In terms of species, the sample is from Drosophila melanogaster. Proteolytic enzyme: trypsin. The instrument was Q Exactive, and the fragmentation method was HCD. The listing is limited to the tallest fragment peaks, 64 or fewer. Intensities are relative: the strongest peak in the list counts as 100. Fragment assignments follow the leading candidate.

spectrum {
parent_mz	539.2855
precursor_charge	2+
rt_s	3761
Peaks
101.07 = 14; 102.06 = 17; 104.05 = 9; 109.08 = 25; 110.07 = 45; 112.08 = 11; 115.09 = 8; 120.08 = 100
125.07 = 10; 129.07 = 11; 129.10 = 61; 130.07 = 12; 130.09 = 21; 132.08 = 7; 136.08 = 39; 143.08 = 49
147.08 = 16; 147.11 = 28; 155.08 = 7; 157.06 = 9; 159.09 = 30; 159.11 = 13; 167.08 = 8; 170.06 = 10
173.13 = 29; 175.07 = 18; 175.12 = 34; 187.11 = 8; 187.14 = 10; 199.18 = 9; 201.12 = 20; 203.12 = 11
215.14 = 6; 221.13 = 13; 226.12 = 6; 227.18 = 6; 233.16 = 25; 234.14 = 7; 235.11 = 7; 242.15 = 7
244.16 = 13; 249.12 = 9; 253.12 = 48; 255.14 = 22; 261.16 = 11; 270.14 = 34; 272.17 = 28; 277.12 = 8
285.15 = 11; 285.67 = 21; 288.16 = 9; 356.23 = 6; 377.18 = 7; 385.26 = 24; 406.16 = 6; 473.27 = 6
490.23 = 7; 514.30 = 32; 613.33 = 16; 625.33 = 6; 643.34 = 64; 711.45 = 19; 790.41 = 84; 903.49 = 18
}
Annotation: {"102.06": "imm E", "120.08": "imm F", "147.08": "a2", "157.06": "b2-H2O", "175.07": "b2", "175.12": "y1", "255.14": "y2-NH3", "270.14": "b3-H2O", "272.17": "y2", "288.16": "b3", "385.26": "y3", "406.16": "int. FEE", "514.30": "y4", "625.33": "y5-H2O", "643.34": "y5", "790.41": "y6", "903.49": "y7"}
Ranking:
1. SSLFEELPR - 0.99
Mods: none
Intensity explained: 41%
Bonds covered: 7 of 8
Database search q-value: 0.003
Protein: RNA helicase (l(2)37Cb, Q9VIZ3)
Neutral mass: 1076.556 Da
Termini: one end was not made by the enzyme